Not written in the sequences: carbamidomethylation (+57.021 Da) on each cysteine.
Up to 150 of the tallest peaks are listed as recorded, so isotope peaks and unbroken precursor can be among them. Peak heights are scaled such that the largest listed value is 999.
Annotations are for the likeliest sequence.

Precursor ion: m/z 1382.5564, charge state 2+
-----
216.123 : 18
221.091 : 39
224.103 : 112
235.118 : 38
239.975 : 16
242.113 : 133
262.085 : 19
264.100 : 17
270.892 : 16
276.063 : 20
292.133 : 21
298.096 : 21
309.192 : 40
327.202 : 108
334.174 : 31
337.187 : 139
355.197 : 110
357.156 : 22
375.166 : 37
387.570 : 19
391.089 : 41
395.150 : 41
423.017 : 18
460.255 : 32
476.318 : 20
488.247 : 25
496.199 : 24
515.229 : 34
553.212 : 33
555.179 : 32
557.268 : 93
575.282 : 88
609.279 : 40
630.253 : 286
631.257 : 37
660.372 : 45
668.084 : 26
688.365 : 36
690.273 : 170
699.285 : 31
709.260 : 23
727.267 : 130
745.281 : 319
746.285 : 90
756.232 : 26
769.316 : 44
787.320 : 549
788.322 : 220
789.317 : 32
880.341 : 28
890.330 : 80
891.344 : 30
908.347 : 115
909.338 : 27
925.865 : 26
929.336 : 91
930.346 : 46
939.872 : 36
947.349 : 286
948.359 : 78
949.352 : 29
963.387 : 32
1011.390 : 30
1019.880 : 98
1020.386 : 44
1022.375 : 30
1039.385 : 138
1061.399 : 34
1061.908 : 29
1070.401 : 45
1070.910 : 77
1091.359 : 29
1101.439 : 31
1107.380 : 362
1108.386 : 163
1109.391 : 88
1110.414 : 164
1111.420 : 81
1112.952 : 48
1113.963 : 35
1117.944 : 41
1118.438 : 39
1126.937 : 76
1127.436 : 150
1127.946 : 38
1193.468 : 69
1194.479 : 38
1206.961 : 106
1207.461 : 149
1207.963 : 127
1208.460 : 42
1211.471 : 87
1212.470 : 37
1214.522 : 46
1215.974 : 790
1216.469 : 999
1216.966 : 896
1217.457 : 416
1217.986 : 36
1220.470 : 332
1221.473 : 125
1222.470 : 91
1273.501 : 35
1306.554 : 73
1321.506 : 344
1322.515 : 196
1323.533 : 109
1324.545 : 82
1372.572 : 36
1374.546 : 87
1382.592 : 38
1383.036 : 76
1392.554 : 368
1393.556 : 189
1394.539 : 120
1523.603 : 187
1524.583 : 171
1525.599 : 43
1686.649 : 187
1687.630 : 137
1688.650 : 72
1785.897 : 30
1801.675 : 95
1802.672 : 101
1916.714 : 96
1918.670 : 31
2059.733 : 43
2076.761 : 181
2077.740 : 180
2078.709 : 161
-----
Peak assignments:
y2 +LC 292.133
y4 +CT 553.212
y5 +H 690.273
y6 +P 787.320
y7 +C 947.349
y8 +C 1107.380
y9 +L 1220.470
y10 +T 1321.506
y11 +A 1392.554
y12 +M 1523.603
y13 +Y 1686.649
y14 +D 1801.675
y15 +D 1916.714
y16 +C 2076.761
y20++ 1215.974
b2 +YG 221.091
b3 +I 334.174
b5 +PG 488.247
b6 +S 575.282
b7 +I 688.365
b12 1372.572
y3-H2O 375.166
y6-H2O 769.316
y7-H2O 929.336
y11-H2O 1374.546
y20-H2O++ 1206.961
b6-H2O 557.268
a5 460.255
a7 660.372
int. PGS-H2O 224.103
int. PH 235.118
int. PGS 242.113
int. CT 262.085
int. CD 276.063
int. HC 298.096
int. IPGS 355.197
int. CDD 391.089
int. CPH 395.150
int. PHCT 496.199
int. PGSIC 515.229
int. CCPH 555.179
int. PHCTL 609.279
int. PGSICD 630.253
int. PGSICD M+1 631.257
y6 M+1 788.322
y7-H2O M+1 930.346
y7 M+1 948.359
y8 M+1 1108.386
y8 M+2 1109.391
y20-H2O++ M+1 1207.461
y20-H2O++ M+2 1207.963
y20-H2O++ M+3 1208.460
y20++ M+1 1216.469
y20++ M+2 1216.966
y20++ M+3 1217.457
y9 M+1 1221.473
y9 M+2 1222.470
y10 M+1 1322.515
y11 M+1 1393.556
y14 M+1 1802.672
What it could be:
1. YGIPGSICDDYMATLCCPHCTLC 99%
Mods: only the fixed ones
Molecular formula: C114H174N30O38S6
Precursor mass error: +1.9 ppm
Intensity explained: 68%
Bond coverage: 18 of 22
Protein's organism: Homo sapiens
Neutral mass: 2763.098 Da

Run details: Organism(s): Homo sapiens. Sample details: strain: LoVo. The experiment used HCD for fragmentation.